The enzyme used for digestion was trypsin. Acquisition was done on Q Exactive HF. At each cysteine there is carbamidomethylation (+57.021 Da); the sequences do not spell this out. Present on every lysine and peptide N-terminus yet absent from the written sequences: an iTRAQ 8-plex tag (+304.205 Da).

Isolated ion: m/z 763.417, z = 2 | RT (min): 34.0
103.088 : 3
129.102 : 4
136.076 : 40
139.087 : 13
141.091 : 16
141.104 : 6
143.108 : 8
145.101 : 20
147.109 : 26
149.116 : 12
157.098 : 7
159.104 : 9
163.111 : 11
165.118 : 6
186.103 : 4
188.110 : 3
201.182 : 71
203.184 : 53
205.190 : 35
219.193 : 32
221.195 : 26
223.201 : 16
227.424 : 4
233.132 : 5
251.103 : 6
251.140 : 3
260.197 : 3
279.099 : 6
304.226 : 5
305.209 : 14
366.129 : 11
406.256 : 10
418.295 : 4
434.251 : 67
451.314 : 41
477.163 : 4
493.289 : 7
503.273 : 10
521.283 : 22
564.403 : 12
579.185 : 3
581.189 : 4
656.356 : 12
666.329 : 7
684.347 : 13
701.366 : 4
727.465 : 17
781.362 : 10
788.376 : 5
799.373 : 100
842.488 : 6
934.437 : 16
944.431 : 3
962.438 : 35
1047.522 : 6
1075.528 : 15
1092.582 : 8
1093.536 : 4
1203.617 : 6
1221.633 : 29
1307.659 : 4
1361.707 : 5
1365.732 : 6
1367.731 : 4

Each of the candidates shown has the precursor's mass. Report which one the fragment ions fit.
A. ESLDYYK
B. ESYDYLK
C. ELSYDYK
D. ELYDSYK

The answer is B, ESYDYLK.

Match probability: 99%
Assigned peaks: immonium Y 136.08, int SY 251.10, int YD 279.10, cleaved tag 305.21, int SYD 366.13, a1 406.26, b1 434.25, y1 451.31, a2 493.29, y5(2+) 503.27, b2 521.28, y2 564.40, a3 656.36, b3-H2O 666.33, b3 684.35, y3 727.47, b4-H2O 781.36, b4 799.37, y4 842.49, a5 934.44, b5-H2O 944.43, b5 962.44, a6 1047.52, b6 1075.53, y6 1092.58